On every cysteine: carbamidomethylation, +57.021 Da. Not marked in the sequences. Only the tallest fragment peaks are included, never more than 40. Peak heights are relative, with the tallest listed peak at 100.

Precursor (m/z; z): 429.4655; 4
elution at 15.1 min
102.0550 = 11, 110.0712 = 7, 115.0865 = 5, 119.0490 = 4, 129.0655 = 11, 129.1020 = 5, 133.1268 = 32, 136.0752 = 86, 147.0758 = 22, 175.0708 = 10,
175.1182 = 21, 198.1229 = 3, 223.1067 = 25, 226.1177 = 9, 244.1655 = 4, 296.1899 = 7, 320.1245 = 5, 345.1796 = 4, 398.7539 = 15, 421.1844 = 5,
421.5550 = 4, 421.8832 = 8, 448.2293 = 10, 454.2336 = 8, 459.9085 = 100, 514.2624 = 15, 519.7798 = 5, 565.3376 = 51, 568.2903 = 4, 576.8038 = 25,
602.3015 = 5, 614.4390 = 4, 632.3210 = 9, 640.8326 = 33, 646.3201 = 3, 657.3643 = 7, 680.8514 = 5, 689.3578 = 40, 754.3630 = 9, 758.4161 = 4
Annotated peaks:
110.07,immonium H
136.08,immonium Y
147.08,a2
175.07,b2
175.12,y1
198.12,int(PQ-CO)
226.12,int(PQ)
320.12,b3-H2O
421.18,y3
459.91,y11+++
514.26,y12+++
519.78,y8++
568.29,y9-NH3++
576.80,y9++
632.32,y10-NH3++
640.83,y10++
680.85,y11-NH3++
689.36,y11++
754.36,y6
Peptide: SSYPQNKRPVHMDR
Confidence: 99%
Monoisotopic mass: 1713.8369 Da | Precursor mass error: -2.3 ppm | Bond coverage: 8 of 13 | Source protein: Nucleoporin Nup37 (NUP37, Q8NFH4) | Taxon: Homo sapiens

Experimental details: Derived from Homo sapiens. Recorded for this sample: extract: whole proteome; method: triplex SILAC (light/medium/heavy), basic reversed-phase fractionation, Q Exactive; silac mix: light lenalidomide 1 uM, medium lenalidomide 10 uM, heavy DMSO; fraction: 16. Protease: trypsin. Which fragmentation method? HCD.